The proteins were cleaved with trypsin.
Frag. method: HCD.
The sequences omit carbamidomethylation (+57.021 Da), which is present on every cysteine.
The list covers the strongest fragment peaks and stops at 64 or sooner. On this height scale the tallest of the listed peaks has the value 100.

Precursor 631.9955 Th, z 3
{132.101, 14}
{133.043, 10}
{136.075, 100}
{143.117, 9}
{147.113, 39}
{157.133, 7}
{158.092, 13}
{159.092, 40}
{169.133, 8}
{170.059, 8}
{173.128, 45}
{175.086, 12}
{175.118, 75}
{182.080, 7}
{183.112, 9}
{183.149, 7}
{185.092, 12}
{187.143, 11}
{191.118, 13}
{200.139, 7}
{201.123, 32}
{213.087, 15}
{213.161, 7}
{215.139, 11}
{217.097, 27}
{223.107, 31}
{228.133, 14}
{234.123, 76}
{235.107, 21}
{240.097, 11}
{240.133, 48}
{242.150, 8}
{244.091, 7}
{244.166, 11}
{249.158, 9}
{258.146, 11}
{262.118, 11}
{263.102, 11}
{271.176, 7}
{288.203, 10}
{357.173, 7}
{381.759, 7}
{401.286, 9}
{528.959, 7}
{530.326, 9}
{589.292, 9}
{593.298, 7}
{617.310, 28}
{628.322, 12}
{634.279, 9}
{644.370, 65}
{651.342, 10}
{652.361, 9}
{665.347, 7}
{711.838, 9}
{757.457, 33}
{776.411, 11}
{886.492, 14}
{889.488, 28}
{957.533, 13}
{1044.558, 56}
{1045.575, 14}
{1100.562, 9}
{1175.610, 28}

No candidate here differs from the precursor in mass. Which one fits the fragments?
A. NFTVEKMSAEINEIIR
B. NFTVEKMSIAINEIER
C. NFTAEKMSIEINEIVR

A

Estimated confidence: almost certain, 99%
Marked peaks:
* 234.123 = a2+
* 175.118 = y1+
* 644.370 = y5+
* 1044.558 = y9+
* 757.457 = y6+
* 1175.610 = y10+
* 886.492 = y7+
* 957.533 = y8+
* 158.092 = y1-NH3+
* 262.118 = b2+
* 288.203 = y2+
* 401.286 = y3+
* 530.326 = y4+
* 652.361 = y11++
* 271.176 = y2-NH3+
* 357.173 = internal EIN